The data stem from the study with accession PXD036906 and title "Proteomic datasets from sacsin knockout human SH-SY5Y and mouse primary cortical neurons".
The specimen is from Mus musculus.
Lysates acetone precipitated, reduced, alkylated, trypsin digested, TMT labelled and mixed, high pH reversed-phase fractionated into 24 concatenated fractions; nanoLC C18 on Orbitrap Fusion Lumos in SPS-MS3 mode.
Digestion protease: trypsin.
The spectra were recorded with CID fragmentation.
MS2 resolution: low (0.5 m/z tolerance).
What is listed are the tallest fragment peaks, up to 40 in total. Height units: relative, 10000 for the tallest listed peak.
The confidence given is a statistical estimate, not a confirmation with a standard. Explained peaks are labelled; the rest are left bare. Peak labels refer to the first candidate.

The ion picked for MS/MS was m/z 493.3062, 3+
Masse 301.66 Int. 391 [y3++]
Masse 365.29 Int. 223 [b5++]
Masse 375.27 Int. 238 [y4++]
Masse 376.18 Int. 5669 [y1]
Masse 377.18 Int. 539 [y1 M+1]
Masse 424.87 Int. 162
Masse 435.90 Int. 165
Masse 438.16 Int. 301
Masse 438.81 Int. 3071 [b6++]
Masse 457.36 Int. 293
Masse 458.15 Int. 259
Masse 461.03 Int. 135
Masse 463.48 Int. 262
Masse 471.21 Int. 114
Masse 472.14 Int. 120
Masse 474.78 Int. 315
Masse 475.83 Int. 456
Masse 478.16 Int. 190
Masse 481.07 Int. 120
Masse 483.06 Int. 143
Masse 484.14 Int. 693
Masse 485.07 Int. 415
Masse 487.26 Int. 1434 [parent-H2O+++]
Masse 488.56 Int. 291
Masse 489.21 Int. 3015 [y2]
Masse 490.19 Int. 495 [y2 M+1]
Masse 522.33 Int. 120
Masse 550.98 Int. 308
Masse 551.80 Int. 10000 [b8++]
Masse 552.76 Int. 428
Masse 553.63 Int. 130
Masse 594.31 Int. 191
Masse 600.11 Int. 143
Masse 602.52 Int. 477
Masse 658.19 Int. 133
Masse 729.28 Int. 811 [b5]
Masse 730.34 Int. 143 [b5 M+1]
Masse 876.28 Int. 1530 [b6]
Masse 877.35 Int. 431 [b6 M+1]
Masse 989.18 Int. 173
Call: [TMT6plex]-DVVDAFLLK[TMT6plex]
Estimated confidence: firm, 99%
Modifications: a TMT 6/10/11-plex tag on the N-terminus and a TMT 6/10/11-plex tag on K9
Calculated monoisotopic mass: 1476.8958 Da
Bond coverage: 4 of 8
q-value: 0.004